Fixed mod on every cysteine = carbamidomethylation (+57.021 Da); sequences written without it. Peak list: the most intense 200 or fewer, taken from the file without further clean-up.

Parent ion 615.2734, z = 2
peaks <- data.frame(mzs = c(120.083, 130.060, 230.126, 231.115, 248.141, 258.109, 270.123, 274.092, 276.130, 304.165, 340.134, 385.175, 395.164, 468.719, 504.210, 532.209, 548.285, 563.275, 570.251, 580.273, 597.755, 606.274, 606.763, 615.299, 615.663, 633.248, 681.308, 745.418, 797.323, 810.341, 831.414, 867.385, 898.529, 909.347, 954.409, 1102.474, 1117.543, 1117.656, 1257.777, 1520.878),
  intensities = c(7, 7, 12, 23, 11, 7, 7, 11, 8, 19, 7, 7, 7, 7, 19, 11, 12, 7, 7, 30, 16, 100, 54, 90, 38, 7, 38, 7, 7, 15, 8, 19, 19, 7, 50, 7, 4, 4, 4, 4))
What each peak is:
304.165  y(2)
580.273  y(4)
681.308  y(5)
810.341  y(6)
867.385  y(7)
954.409  y(8)
276.130  b(2)
797.323  b(7)
468.719  y(8)-H2O 2+
532.209  b(5)-NH3
633.248  b(6)-NH3
909.347  b(8)-NH3
248.141  a(2)
606.274  precursor-H2O 2+
606.763  precursor-NH3 2+
120.083  imm F
Peptide: QFSGETFEER, probability 0.99
Molecular formula: C53H76N14O20
Theoretical neutral mass: 1228.5360 Da
Mass error: -3.1 ppm
Explained intensity: 54%
Bond coverage: 7 of 9
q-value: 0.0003
Precursor neutral mass: 1228.532 Da

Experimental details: The proteins underwent trypsin digestion.